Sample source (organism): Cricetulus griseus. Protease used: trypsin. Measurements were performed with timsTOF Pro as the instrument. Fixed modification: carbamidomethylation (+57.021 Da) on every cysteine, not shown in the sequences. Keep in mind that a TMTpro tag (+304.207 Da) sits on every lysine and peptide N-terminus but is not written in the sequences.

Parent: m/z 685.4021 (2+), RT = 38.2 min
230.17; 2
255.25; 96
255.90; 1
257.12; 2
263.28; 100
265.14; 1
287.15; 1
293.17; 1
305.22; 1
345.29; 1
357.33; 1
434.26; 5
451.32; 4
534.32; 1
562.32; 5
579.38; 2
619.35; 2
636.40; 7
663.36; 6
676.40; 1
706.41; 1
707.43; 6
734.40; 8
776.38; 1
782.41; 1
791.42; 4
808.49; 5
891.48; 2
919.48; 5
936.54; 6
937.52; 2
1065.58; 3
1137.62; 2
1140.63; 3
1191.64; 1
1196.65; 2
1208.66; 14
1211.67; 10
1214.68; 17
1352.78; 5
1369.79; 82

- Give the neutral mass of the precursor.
  Applying (m/z − 1.00728) × 2 yields 1368.790 Da.

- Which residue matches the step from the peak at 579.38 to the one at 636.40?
  The interval measures 57.02 and matches glycine (G), residue mass 57.02.

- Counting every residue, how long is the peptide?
  The peptide is 7 residues long.

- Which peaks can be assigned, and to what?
  y1 at 451.32, y2 at 579.38, y3 at 636.40, y4 at 707.43, y5 at 808.49, y6 at 936.54, b1 at 434.26, b2 at 562.32, b3 at 663.36, b4 at 734.40, b5 at 791.42, b6 at 919.48, a2 at 534.32, a4 at 706.41, a6 at 891.48, precursor-H2O++ at 676.40, precursor at 1369.79, tag ion at 305.22

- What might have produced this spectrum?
  EQTAGQK, probability 99%

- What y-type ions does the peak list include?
  y1, y2, y3, y4, y5 and y6.